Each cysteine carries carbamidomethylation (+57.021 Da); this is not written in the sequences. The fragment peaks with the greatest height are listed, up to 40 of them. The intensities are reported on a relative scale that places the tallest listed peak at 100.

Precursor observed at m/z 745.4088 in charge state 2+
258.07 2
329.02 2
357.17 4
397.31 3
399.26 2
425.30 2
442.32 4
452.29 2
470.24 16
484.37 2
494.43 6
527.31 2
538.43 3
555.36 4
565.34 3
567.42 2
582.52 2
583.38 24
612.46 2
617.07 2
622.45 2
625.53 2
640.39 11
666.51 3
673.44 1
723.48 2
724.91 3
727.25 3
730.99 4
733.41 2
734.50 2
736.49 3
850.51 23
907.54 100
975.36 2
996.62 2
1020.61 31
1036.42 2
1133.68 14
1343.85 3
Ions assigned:
- y4, 494.43
- y7 +PQM, 850.51
- y8 +G, 907.54
- y9 +I, 1020.61
- y10 +L, 1133.68
- b4, 357.17
- b5 +L, 470.24
- b6 +I, 583.38
- b7 +G, 640.39
- b10 +PQM, 996.62
- b13 +SFL, 1343.85
- b5-H2O, 452.29
- b6-H2O, 565.34
- b7-H2O, 622.45
- a5, 442.32
- a6, 555.36
Rank 1: ADAVLIGPQMSFLK
Assignment confidence: 0.99
Competing matches: n/a
Elemental formula: C68H112N16O19S; Precursor mass error: +1.3 ppm; Bonds covered: 6 of 13; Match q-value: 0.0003; From protein: PTS system oligo-beta-mannoside-specific EIIB component (gmuB, O05505); Neutral mass: 1488.803 Da; Residues the ladder does not order: A1-V4, P8-M10, S11-L13

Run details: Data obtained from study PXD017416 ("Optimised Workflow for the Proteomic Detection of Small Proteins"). Sample source (organism): Bacillus subtilis subsp. subtilis str. 168. It compares small protein enrichment on small-pore solid phase material, alternative proteases to trypsin (Lys-C, Arg-C, chymotrypsin) and a proteogenomic search database, and applies the protocol to cells grown under 14 conditions. Proteolytic enzyme: trypsin. Tandem mass spectra were obtained by CID. Low-resolution MS/MS; allow 0.5 m/z on fragment masses.